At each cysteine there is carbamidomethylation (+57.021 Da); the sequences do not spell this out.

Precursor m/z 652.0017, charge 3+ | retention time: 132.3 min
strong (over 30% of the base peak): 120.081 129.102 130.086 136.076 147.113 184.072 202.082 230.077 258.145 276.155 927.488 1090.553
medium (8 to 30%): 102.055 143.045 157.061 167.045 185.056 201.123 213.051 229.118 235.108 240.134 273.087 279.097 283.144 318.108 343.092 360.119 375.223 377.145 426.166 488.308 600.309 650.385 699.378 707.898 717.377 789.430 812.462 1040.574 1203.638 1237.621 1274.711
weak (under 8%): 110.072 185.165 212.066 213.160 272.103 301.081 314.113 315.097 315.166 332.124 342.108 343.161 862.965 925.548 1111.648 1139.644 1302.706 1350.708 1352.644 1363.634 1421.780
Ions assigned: 102.055: imm E, 120.081: imm F, 129.102: y1-H2O, 130.086: y1-NH3, 136.076: imm Y, 147.113: y1, 185.165: internal LV-CO, 201.123: internal DL-CO, 202.082: a2, 212.066: b2-H2O, 213.051: b2-NH3, 213.160: internal LV, 229.118: internal DL, 230.077: b2, 258.145: y2-H2O, 276.155: y2, 279.097: internal YD, 343.161: internal IGGD, 360.119: b3-NH3, 375.223: y3, 377.145: b3, 426.166: internal DFY, 488.308: y4, 650.385: y12 2+, 707.898: y13 2+, 717.377: y7, 789.430: y14 2+, 862.965: y15 2+, 1237.621: b10
Call: NDFYDLVRTIGGDLVEK (prob. 99%)
PTMs: none
Formula: C87H136N22O29
Precursor mass error: -0.6 ppm
Intensity explained: 63%
Source protein: Phenylalanine--tRNA ligase, mitochondrial (FARS2, O95363)
Protein positions: 379-395
Residues the ladder does not order: N1-D2, L6-I10, G11-D13

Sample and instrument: Sample: Homo sapiens. Sample details: material: cells; method: Q Exactive LC-MS/MS. The data were collected using HCD fragmentation.